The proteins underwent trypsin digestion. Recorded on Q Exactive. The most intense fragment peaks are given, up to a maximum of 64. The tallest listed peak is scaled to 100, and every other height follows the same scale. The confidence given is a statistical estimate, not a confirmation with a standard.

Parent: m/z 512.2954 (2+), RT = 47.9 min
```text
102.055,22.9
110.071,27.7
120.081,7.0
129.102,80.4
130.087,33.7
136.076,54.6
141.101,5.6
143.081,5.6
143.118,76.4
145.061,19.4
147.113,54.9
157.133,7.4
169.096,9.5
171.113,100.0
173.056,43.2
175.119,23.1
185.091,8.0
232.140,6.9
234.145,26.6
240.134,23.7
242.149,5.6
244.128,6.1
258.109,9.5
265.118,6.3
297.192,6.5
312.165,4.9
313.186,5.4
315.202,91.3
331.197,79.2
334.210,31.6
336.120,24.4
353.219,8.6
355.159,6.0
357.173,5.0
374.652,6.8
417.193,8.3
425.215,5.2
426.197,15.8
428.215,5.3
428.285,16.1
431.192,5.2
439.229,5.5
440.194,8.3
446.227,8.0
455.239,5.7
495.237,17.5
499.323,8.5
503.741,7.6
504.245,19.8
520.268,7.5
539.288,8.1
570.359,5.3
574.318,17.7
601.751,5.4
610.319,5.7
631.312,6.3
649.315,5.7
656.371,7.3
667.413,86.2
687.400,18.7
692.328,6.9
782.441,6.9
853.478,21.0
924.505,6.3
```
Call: VAADPAALPAK
Conf.: confident, 99%
Modifications: none
Chemical formula: C46H78N12O14
Theoretical neutral mass: 1022.5760 Da
Backbone bonds with an ion: 9 of 10
Precursor neutral mass: 1022.576 Da
Residues the ladder does not order: P9-A10
Ions assigned: {"y1": 147.113, "y3": 315.202, "y4": 428.285, "y5": 499.323, "y6": 570.359, "y7": 667.413, "y7++": 334.210, "y8": 782.441, "y9": 853.478, "y10": 924.505, "b2": 171.113, "b3": 242.149, "b4": 357.173, "y1-H2O": 129.102, "y1-NH3": 130.087, "y3-H2O": 297.192, "a2": 143.118, "internal PA-CO": 141.101, "internal AA": 143.081, "internal PA": 169.096, "internal PAA": 240.134, "internal AAD": 258.109, "internal PAAL": 353.219, "internal AADP": 355.159}